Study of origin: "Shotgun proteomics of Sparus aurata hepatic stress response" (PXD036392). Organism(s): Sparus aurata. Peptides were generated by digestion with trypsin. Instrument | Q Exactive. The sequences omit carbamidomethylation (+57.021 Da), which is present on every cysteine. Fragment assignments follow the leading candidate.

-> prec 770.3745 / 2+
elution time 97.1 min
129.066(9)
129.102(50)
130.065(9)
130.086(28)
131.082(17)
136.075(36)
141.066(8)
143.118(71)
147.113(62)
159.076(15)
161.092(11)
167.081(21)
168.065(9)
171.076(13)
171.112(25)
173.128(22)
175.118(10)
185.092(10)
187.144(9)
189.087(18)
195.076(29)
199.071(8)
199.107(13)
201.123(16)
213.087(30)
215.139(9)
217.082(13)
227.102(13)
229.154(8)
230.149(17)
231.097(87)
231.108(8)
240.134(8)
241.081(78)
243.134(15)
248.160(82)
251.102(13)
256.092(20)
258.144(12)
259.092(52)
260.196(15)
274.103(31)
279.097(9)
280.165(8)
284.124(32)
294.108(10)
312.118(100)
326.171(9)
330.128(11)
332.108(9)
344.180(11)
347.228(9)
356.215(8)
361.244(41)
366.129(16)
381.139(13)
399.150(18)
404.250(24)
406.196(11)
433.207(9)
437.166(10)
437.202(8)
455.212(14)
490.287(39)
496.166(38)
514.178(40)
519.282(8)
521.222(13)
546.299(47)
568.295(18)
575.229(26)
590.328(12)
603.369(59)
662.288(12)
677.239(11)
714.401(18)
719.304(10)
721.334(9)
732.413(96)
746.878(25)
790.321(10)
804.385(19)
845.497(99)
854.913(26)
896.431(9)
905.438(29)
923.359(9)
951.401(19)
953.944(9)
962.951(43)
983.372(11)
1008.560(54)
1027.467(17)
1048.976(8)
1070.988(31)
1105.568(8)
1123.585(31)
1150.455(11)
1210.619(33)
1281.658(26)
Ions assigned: y1 +K = 147.113 | y2 +I = 260.196 | y3 +T = 361.244 | y4 +E = 490.287 | y5 +L = 603.369 | y6 +E = 732.413 | y7 +L = 845.497 | y8 +Y = 1008.560 | y9 +D = 1123.585 | y10 +S = 1210.619 | y11 +A = 1281.658 | b2 +EE = 259.092 | b3 +A = 330.128 | y1-H2O = 129.102 | y1-NH3 = 130.086 | y6-H2O = 714.401 | y9-H2O = 1105.568 | b2-H2O = 241.081 | b3-H2O = 312.118 | b4-H2O = 399.150 | b5-H2O = 514.178 | b6-H2O = 677.239 | b7-H2O = 790.321 | a2 = 231.097 | int(AS-CO) = 131.082 | int(AS-H2O) = 141.066 | int(AS) = 159.076 | int(TI-CO) = 187.144 | int(TI) = 215.139 | int(LE) = 243.134 | int(DY-CO) = 251.102 | int(ASD-H2O) = 256.092 | int(ASD) = 274.103 | int(DY) = 279.097 | int(LET-H2O) = 326.171 | int(LET) = 344.180 | int(LEL) = 356.215 | int(SDY) = 366.129 | int(YLE) = 406.196 | int(ASDY) = 437.166 | int(YLEL) = 519.282 | int(DYLE) = 521.222 | imm. Y = 136.075
Assignment: EEASDYLELETIK 0.99
Mods: none
Molecular formula: C67H106N14O27
Explained intensity: 56%
Cleavages seen: 11 of 12
Order not shown by the fragments: none